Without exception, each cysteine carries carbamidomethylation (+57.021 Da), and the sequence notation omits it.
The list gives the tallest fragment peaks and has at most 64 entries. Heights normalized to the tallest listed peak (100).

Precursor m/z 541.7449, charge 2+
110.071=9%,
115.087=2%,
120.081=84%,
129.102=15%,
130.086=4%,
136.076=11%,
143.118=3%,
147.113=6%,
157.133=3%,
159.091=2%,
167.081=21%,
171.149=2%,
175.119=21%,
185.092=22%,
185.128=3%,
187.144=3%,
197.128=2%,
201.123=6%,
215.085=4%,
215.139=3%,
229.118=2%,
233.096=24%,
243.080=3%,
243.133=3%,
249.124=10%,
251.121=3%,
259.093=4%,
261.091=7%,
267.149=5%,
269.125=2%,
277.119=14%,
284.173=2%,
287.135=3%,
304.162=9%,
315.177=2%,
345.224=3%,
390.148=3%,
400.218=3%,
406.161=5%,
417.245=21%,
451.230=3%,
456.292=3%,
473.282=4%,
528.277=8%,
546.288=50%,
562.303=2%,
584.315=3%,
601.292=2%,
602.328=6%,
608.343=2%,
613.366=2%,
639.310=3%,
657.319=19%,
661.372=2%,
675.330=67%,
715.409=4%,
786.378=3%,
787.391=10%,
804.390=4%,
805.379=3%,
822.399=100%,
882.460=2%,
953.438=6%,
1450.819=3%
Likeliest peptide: EMFEELER - firm, 99%
Calculated monoisotopic mass: 1081.4750 Da | Error: +0.2 ppm | Explained intensity: 71% | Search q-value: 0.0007 | Observed mass: 1081.475 Da | Stretches of unproven order: none
Annotation: {"120.081": "immonium F", "175.119": "y_1", "215.139": "EL-CO internal", "233.096": "a_2", "243.080": "b_2-H2O", "243.133": "EL internal", "249.124": "FE-CO internal", "259.093": "EE internal", "261.091": "b_2", "277.119": "FE internal", "287.135": "y_2-NH3", "304.162": "y_2", "390.148": "b_3-H2O", "400.218": "y_3-NH3", "406.161": "FEE internal", "417.245": "y_3", "528.277": "y_4-H2O", "546.288": "y_4", "657.319": "y_5-H2O", "675.330": "y_5", "804.390": "y_6-H2O", "805.379": "y_6-NH3", "822.399": "y_6", "953.438": "y_7"}

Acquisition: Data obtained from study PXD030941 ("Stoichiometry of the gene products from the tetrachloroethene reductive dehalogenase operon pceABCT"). Proteins were digested with trypsin. Recorded on Orbitrap Exploris 480.